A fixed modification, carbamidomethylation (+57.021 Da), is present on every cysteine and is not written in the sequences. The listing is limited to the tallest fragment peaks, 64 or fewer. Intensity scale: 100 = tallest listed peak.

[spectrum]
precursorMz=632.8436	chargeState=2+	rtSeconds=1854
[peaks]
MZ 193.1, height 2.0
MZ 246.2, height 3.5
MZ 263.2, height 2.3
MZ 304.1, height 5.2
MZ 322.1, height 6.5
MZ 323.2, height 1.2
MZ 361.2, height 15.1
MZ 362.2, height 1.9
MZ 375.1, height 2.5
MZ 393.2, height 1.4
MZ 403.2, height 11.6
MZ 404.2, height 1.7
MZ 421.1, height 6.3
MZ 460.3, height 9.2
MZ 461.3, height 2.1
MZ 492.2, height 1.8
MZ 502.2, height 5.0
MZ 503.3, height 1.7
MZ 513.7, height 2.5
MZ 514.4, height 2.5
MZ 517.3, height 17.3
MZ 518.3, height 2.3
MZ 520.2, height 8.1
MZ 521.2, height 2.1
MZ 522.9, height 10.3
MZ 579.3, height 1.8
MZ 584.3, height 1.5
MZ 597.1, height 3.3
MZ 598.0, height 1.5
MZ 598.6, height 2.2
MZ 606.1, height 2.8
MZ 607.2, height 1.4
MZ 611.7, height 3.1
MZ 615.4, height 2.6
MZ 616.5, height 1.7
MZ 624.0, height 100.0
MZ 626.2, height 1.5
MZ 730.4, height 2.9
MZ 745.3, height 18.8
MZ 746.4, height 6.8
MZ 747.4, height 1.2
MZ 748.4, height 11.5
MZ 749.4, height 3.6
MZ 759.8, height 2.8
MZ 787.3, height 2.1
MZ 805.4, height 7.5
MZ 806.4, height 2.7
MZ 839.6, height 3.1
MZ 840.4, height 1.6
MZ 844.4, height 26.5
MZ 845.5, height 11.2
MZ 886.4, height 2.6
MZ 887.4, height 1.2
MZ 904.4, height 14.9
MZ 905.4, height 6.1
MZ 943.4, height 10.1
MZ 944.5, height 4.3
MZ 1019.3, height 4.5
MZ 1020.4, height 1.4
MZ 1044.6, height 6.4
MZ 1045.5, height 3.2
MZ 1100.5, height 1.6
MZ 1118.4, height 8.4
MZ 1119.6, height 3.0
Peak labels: a2 at 193.1, y2 at 246.2, b3-H2O at 304.1, b3 at 322.1, y3 at 361.2, y3 iso1 at 362.2, b4-H2O at 403.2, b4-H2O iso1 at 404.2, b4 at 421.1, y4 at 460.3, y4 iso1 at 461.3, b5-H2O at 502.2, b5-H2O iso1 at 503.3, y5 at 517.3, y5 iso1 at 518.3, b5 at 520.2, b5 iso1 at 521.2, y10++ at 522.9, precursor-H2O++ at 624.0, b7-H2O at 730.4, y7 at 745.3, y7 iso1 at 746.4, b7 at 748.4, b7 iso1 at 749.4, b8-H2O at 787.3, b8 at 805.4, b8 iso1 at 806.4, y8 at 844.4, y8 iso1 at 845.5, b9-H2O at 886.4, b9 at 904.4, b9 iso1 at 905.4, y9 at 943.4, y9 iso1 at 944.5, b10 at 1019.3, b10 iso1 at 1020.4, y10 at 1044.6, y10 iso1 at 1045.5, b11-H2O at 1100.5, b11 at 1118.4, b11 iso1 at 1119.6
Leading candidate: GYTVVDLGVDVK
Certainty: 99%
Competing matches: nothing close
PTMs: none; Theoretical neutral mass: 1263.6711 Da; Precursor mass error: +1.2 ppm; Explained intensity: 89%; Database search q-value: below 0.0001

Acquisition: Species: Eubacterium limosum. Cells lysed (RIPA, urea/thiourea), TCA precipitated, reduced, alkylated, trypsin digested; online 2D LC (high-pH C18 in 8 fractions, then low-pH C18) on Orbitrap Fusion, data-dependent MS/MS. Sample details: strain: ATCC 8486; genome: CP019962.1; material: cells; treatment: gamma-butyrobetaine as growth substrate; dose: 50 mM; medium: defined anaerobic low salt medium. The digest was prepared with trypsin. MS/MS acquired on Orbitrap Fusion. Fragment masses are of low resolution, good to about 0.5 m/z.